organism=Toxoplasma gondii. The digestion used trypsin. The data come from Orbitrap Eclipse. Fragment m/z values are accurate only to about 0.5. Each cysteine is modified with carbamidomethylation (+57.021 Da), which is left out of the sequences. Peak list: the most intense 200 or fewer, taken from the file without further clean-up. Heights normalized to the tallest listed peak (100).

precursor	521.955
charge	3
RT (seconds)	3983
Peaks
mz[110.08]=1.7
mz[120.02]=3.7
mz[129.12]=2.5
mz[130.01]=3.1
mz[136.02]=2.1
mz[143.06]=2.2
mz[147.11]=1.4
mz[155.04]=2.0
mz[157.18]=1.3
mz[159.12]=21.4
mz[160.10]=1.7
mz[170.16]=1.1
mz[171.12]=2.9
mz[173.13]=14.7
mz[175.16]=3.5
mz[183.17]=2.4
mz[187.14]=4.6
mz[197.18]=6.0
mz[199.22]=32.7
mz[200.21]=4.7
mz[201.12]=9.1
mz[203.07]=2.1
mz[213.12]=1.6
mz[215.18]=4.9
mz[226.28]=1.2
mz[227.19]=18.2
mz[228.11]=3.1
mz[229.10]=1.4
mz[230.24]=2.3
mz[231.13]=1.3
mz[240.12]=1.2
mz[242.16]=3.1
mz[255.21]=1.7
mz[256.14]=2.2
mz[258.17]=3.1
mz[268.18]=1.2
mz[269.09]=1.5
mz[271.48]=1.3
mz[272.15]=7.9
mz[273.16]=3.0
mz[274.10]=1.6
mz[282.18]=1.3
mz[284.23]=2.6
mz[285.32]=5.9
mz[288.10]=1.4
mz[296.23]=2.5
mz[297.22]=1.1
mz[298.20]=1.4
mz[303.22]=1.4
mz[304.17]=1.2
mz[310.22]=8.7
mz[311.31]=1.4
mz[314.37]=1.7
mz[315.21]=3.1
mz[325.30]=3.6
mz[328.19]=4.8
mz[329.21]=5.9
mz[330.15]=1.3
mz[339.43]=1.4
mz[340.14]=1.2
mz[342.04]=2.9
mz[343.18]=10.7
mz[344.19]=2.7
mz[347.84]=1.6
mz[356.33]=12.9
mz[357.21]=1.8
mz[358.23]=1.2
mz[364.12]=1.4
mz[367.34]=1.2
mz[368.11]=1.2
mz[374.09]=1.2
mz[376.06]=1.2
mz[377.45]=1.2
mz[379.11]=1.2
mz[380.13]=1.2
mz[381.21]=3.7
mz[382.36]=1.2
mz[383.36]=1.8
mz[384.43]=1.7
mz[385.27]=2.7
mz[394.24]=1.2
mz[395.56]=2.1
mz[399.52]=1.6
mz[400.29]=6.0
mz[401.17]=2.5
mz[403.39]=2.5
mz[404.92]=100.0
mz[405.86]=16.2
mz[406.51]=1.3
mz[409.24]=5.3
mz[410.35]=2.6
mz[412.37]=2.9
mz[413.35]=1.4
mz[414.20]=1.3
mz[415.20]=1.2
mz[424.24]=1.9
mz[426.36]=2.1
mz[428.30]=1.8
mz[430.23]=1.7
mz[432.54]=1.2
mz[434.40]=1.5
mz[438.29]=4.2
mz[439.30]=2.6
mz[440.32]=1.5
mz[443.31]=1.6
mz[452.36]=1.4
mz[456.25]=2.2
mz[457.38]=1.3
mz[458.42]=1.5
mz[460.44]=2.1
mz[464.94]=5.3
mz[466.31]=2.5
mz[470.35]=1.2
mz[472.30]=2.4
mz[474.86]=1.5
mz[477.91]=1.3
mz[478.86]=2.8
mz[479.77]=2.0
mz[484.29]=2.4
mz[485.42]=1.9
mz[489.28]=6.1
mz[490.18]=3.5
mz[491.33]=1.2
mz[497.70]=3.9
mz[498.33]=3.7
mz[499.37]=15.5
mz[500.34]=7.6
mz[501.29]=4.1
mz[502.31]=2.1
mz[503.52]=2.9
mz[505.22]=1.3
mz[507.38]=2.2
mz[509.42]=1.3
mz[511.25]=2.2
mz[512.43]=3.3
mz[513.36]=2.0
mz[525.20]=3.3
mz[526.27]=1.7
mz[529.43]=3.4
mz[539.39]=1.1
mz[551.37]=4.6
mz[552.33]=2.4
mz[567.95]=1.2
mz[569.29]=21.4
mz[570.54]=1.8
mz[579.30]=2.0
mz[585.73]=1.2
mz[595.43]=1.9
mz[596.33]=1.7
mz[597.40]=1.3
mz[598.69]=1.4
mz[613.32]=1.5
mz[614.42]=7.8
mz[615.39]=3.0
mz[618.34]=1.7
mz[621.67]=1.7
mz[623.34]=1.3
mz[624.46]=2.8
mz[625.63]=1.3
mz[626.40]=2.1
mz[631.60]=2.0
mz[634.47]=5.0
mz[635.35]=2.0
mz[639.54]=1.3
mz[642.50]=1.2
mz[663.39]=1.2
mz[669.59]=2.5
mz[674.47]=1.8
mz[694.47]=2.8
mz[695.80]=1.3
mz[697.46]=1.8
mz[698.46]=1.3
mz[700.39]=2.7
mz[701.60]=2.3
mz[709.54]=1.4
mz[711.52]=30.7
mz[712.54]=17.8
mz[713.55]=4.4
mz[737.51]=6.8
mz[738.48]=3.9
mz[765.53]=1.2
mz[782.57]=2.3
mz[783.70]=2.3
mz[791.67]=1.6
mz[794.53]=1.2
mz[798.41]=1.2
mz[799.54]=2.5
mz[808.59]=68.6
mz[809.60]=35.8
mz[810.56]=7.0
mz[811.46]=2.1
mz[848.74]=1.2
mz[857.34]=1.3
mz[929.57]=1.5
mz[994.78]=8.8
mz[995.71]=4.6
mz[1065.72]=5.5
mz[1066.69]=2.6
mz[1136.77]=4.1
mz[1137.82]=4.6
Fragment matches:
* 175.16 = y1
* 201.12 = y3 2+
* 404.92 = y7 2+
* 227.19 = b2
* 328.19 = b3
* 310.22 = b3-H2O
* 199.22 = a2
* 569.29 = y10 2+ or b6
* 159.12 = immonium W
Rank 1: ILTVAAWPPDVPER (99%)
PTMs: none | Monoisotopic mass: 1562.8457 Da | Backbone bonds with an ion: 5 of 13 | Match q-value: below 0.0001 | Protein match: Rhoptry protein ROP18 (ROP18, A0A125YQL1) | Residues: 227-240 | Measured neutral mass: 1562.843 Da | Order not shown by the fragments: V4-W7, P8-V11, P12-E13